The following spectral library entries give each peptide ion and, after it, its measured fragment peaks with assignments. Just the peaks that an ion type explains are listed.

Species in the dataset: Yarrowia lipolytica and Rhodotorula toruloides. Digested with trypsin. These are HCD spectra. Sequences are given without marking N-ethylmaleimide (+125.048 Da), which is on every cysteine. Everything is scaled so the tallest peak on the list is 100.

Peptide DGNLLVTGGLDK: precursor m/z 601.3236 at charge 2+
147.111 / 3 "y1"
172.071 / 4 "int. GN"
173.055 / 9 "b2"
259.101 / 5 "a3"
262.139 / 11 "y2"
269.087 / 8 "b3-H2O"
287.098 / 61 "b3"
372.187 / 14 "a4"
400.182 / 24 "b4"
489.266 / 14 "y5"
496.240 / 9 "b5-NH3"
513.268 / 12 "b5"
573.285 / 5 "y6-NH3"
590.314 / 56 "y6"
592.809 / 6 "p-NH3²⁺"
671.365 / 8 "y7-H2O"
689.383 / 100 "y7"
802.465 / 87 "y8"
915.550 / 18 "y9"
Certainty: 0.99

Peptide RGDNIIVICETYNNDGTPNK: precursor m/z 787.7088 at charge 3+
129.101 / 6 "y1-H2O"
130.086 / 5 "y1-NH3"
136.075 / 27 "imm(Y)"
147.112 / 6 "y1"
185.165 / 6 "int. IV-CO"
212.103 / 5 "int. PN"
213.161 / 5 "int. IV"
261.155 / 9 "y2"
335.186 / 20 "b6²⁺"
341.182 / 5 "y3-NH3"
358.105 / 13 "int. CE"
358.208 / 63 "y3"
384.721 / 28 "b7²⁺"
441.145 / 9 "int. CET-H2O"
443.199 / 7 "b4"
459.153 / 9 "int. CET"
459.257 / 10 "y4"
511.729 / 5 "y9²⁺"
516.276 / 19 "y5"
556.284 / 42 "b5"
631.305 / 12 "y6"
641.374 / 7 "a6"
661.325 / 6 "b11-H2O²⁺"
669.367 / 77 "b6"
670.344 / 8 "b11²⁺"
740.441 / 12 "a7"
745.348 / 18 "y7"
768.436 / 100 "b7"
781.708 / 6 "p-H2O³⁺"
853.528 / 11 "a8"
859.388 / 44 "y8"
881.519 / 83 "b8"
1004.441 / 8 "y9-H2O"
1022.451 / 35 "y9"
1109.571 / 19 "b9"
1123.500 / 29 "y10"
1234.520 / 10 "y11-H2O"
1238.622 / 18 "b10"
1252.545 / 22 "y11"
1321.655 / 16 "b11-H2O"
1339.667 / 20 "b11"
1462.576 / 9 "y12-H2O"
1480.603 / 34 "y12"
1502.733 / 10 "b12"
1593.672 / 10 "y13"
Certainty: 0.99

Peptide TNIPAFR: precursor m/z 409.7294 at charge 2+
120.080 / 2 "imm(F)"
141.101 / 1 "int. PA-CO"
158.093 / 1 "y1-NH3"
169.096 / 3 "int. PA"
175.118 / 10 "y1"
188.102 / 4 "a2"
198.087 / 3 "b2-H2O"
199.071 / 4 "b2-NH3"
216.097 / 65 "b2"
245.641 / 6 "y4²⁺"
305.160 / 2 "y2-NH3"
316.164 / 1 "int. PAF"
322.188 / 2 "y2"
329.181 / 2 "b3"
393.224 / 8 "y3"
472.268 / 1 "y4-H2O"
473.250 / 7 "y4-NH3"
490.277 / 100 "y4"
603.361 / 18 "y5"
700.381 / 1 "y6-NH3"
717.404 / 3 "y6"
Certainty: 0.99

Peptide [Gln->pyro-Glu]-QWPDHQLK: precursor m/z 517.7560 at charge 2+
110.070 / 16 "imm(H)"
129.101 / 13 "y1-H2O"
130.085 / 11 "y1-NH3"
147.112 / 20 "y1"
159.092 / 3 "imm(W)"
213.086 / 12 "int. PD"
260.195 / 10 "y2"
270.123 / 22 "a2"
280.107 / 5 "b2-H2O"
298.118 / 9 "b2"
360.194 / 13 "y6-H2O²⁺"
369.200 / 100 "y6²⁺"
388.253 / 6 "y3"
508.753 / 11 "p-H2O²⁺"
525.314 / 16 "y4"
591.286 / 9 "int. PDHQL"
640.341 / 14 "y5"
647.261 / 5 "b5"
719.376 / 7 "y6-H2O"
720.363 / 4 "y6-NH3"
737.393 / 48 "y6"
775.319 / 13 "b6"
888.399 / 8 "b7"
Certainty: 0.99

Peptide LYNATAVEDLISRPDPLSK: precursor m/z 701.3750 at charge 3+
129.102 / 2 "y1-H2O"
136.075 / 20 "imm(Y)"
147.111 / 2 "y1"
158.091 / 2 "int. NA-CO"
183.148 / 2 "int. PL-CO"
186.086 / 2 "int. NA"
211.143 / 3 "int. PL"
234.144 / 4 "y2"
249.159 / 36 "a2"
277.154 / 14 "b2"
278.112 / 3 "int. YN"
349.149 / 2 "int. YNA"
391.197 / 9 "b3"
444.281 / 24 "y4"
462.232 / 4 "b4"
563.333 / 2 "y10²⁺"
656.359 / 3 "y6"
685.367 / 8 "y12²⁺"
695.369 / 5 "p-H2O³⁺"
734.903 / 17 "y13²⁺"
770.421 / 33 "y14²⁺"
811.944 / 3 "y15-H2O²⁺"
820.944 / 54 "y15²⁺"
847.458 / 3 "y16-H2O²⁺"
856.464 / 37 "y16²⁺"
899.493 / 5 "y8"
904.473 / 10 "y17-H2O²⁺"
913.484 / 100 "y17²⁺"
986.505 / 5 "y18-NH3²⁺"
995.016 / 21 "y18²⁺"
1012.568 / 3 "y9"
1125.665 / 4 "y10"
1369.726 / 6 "y12"
1468.786 / 2 "y13"
Certainty: 0.99

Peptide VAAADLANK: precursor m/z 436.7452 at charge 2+
115.087 / 5 "int. AA-CO"
129.102 / 7 "y1-H2O"
143.082 / 4 "int. AA"
143.118 / 51 "a2"
147.113 / 4 "y1"
171.113 / 49 "b2"
242.150 / 8 "b3"
258.109 / 5 "int. AAD"
261.156 / 14 "y2"
300.156 / 4 "int. ADL"
329.146 / 3 "int. AAAD"
332.193 / 9 "y3"
371.194 / 7 "int. AADL"
445.278 / 12 "y4"
560.304 / 15 "y5"
631.342 / 27 "y6"
702.379 / 100 "y7"
773.415 / 56 "y8"
Certainty: 0.99